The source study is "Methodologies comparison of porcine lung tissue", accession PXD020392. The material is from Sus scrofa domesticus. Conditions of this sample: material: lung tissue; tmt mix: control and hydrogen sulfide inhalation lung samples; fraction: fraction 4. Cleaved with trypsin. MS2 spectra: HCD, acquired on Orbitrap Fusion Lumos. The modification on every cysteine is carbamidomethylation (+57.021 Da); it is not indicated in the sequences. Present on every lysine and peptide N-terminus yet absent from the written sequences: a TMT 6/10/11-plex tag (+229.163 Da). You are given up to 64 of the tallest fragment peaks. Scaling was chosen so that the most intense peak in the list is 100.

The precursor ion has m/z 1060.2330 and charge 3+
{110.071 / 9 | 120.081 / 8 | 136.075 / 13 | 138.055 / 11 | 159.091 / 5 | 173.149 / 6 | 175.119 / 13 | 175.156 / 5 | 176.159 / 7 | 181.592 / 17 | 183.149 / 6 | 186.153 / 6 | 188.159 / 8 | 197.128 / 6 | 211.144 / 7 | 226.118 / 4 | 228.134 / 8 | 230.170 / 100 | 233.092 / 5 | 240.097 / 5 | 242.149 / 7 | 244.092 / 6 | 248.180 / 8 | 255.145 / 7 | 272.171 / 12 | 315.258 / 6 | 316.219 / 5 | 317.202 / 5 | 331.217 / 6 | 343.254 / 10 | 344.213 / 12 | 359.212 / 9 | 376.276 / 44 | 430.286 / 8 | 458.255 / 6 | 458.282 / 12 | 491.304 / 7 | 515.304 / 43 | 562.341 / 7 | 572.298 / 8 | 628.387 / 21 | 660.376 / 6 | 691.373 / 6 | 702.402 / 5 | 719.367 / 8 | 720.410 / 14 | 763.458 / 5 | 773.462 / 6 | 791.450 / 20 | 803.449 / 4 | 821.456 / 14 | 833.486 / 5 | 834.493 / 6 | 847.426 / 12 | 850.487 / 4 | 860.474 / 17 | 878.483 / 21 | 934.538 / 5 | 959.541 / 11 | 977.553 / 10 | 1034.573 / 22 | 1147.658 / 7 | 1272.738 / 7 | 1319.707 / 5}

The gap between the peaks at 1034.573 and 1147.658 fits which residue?
The spacing of 113.085 matches leucine or isoleucine (L/I), whose residue mass is 113.084.

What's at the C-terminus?
The residue is lysine (K).

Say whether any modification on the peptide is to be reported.
No reportable modification.

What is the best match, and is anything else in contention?
1. GIDIYSVGIGDVDDQQLVQITGTADK (confident, 99%)

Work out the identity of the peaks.
376.28 is y1 | 491.30 is y2 | 562.34 is y3 | 720.41 is y5 | 821.46 is y6 | 934.54 is y7 | 515.30 is b3 | 628.39 is b4 | 791.45 is b5 | 878.48 is b6 | 977.55 is b7 | 1034.57 is b8 | 1147.66 is b9 | 1319.71 is b11 | 702.40 is y5-H2O | 803.45 is y6-H2O | 860.47 is b6-H2O | 959.54 is b7-H2O | 763.46 is a5 | 850.49 is a6 | 228.13 is internal VQ | 242.15 is internal QL | 244.09 is internal DQ | 136.08 is Imm-Y | 230.17 is intact tag

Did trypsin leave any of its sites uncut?
Zero.

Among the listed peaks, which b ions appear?
b3, b4, b5, b6, b7, b8, b9 and b11.